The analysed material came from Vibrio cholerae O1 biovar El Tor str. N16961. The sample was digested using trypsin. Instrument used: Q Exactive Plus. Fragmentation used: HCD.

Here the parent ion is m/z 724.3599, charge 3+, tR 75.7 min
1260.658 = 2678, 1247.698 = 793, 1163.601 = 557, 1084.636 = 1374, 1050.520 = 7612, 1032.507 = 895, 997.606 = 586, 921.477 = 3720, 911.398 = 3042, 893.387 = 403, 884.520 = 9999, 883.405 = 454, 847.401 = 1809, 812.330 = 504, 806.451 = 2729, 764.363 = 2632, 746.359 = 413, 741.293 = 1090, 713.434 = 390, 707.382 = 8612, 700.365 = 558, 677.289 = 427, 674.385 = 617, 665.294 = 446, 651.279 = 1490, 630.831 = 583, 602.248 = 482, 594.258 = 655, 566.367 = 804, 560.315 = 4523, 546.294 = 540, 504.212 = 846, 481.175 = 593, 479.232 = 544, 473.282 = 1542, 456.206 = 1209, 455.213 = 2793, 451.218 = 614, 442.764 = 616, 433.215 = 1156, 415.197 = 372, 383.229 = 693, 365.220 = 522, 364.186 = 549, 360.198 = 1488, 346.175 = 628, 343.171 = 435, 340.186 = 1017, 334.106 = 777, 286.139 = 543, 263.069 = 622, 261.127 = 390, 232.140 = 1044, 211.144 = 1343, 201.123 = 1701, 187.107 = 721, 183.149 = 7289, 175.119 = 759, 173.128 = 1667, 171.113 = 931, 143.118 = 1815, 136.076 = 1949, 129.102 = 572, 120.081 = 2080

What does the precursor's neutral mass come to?
Neutral mass = 3 × (m/z − 1.00728) = 2170.058 Da.

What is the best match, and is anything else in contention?
AVDM(ox)AFLM(ox)PIEDVFSIQGR [good, 90%]

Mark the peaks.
{"immonium F": 120.081, "a2": 143.118, "b2": 171.113, "int. SI-CO": 173.128, "y1": 175.119, "int. PI-CO": 183.149, "int. SI": 201.123, "int. PI": 211.144, "y2": 232.140, "int. LM(ox)": 261.127, "int. DM(ox)": 263.069, "b3": 286.139, "int. DM(ox)A": 334.106, "int. PIE": 340.186, "y3-NH3": 343.171, "y3": 360.198, "int. PIED": 455.213, "y4": 473.282, "int. M(ox)AFL": 479.232, "int. DM(ox)AF": 481.175, "b5": 504.212, "y5": 560.315, "y11^2+": 630.831, "b6": 651.279, "b7-CH4SO": 700.365, "y6": 707.382, "b7-H2O": 746.359, "b7": 764.363, "y7": 806.451, "b8-CH4SO": 847.401, "a8": 883.405, "b8-H2O": 893.387, "b8": 911.398, "y8": 921.477, "y9-H2O": 1032.507, "y9": 1050.520, "y10": 1163.601, "y11": 1260.658}

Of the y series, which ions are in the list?
y1, y2, y3, y4, y5, y6, y7, y8, y9, y10 and y11.

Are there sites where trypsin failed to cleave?
No.